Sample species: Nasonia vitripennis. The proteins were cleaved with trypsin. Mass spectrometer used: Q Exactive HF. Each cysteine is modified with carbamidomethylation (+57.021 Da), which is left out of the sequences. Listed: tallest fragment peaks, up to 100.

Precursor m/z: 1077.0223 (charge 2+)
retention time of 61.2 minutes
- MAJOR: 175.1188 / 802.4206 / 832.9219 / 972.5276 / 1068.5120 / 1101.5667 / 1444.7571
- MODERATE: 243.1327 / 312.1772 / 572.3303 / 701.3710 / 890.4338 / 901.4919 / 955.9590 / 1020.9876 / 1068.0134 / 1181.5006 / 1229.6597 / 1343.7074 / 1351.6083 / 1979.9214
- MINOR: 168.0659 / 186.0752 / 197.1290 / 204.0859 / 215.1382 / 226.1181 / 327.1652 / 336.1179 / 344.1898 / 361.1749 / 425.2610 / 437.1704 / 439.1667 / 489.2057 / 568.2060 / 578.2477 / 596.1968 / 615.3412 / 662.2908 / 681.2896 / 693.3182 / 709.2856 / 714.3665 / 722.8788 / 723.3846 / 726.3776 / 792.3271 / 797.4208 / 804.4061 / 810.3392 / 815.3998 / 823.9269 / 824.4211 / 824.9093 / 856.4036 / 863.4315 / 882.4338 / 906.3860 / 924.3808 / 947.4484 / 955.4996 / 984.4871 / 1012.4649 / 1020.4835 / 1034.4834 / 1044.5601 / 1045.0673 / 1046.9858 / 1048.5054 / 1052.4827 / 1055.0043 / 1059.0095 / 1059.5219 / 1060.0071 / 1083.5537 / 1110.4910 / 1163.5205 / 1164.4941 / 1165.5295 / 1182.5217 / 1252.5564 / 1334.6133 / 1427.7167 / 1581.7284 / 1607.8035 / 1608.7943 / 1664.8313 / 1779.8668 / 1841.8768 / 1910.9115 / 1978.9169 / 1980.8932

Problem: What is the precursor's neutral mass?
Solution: It comes to 2152.030 Da, via (m/z − 1.00728) × 2.

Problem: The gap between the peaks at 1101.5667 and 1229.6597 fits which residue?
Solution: The difference is 128.0930, which corresponds to lysine (K), residue mass 128.0950.

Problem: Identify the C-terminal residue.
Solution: Arginine, i.e. R.

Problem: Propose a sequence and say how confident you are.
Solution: IEMDGYTNKEAVTEFLHR (99%)

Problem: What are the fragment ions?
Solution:
m/z 832.9219: y14++
m/z 1101.5667: y9
m/z 1068.5120: prec-NH3++
m/z 972.5276: y8
m/z 802.4206: y6
m/z 1444.7571: y12
m/z 175.1188: y1
m/z 1343.7074: y11
m/z 955.9590: y16++
m/z 1068.0134: prec-H2O++
m/z 901.4919: y7
m/z 1229.6597: y10
m/z 572.3303: y4
m/z 312.1772: y2
m/z 243.1327: b2
m/z 1181.5006: b10
m/z 890.4338: y15++
m/z 701.3710: y5
m/z 1979.9214: b17 isotope
m/z 1351.6083: b12
m/z 1020.9876: y17++ isotope
m/z 425.2610: y3
m/z 824.4211: y14-NH3++
m/z 681.2896: a6
m/z 1664.8313: y14
m/z 947.4484: y16-NH3++
m/z 804.4061: y13++
m/z 1779.8668: y15
m/z 1978.9169: b17
m/z 1252.5564: b11
m/z 215.1382: a2
m/z 1164.4941: b10-NH3
m/z 723.3846: y12++ isotope
m/z 1163.5205: b10-H2O
m/z 1020.4835: y17++
m/z 1581.7284: b14
m/z 1052.4827: b9
m/z 722.8788: y12++
m/z 709.2856: b6
m/z 1427.7167: y12-NH3
m/z 924.3808: b8
m/z 810.3392: b7
m/z 489.2057: b4
m/z 1608.7943: y13 isotope
m/z 1910.9115: y16
m/z 1083.5537: y9-H2O
m/z 1607.8035: y13
m/z 1334.6133: b12-NH3
m/z 1841.8768: b16
m/z 792.3271: b7-H2O
m/z 955.4996: y8-NH3
m/z 823.9269: y14-H2O++
m/z 336.1179: DGY internal
m/z 615.3412: y10++
m/z 714.3665: y12-NH3++
m/z 344.1898: TNK internal

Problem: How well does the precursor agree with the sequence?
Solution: Using the theoretical m/z of 1077.0202, one obtains an error of +1.9 ppm.

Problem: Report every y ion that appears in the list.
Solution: y1, y2, y3, y4, y5, y6, y7, y8, y9, y10, y11, y12, y13, y14, y15, y16 and y17.

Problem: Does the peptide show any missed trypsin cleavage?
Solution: Missed sites: 1, after K9.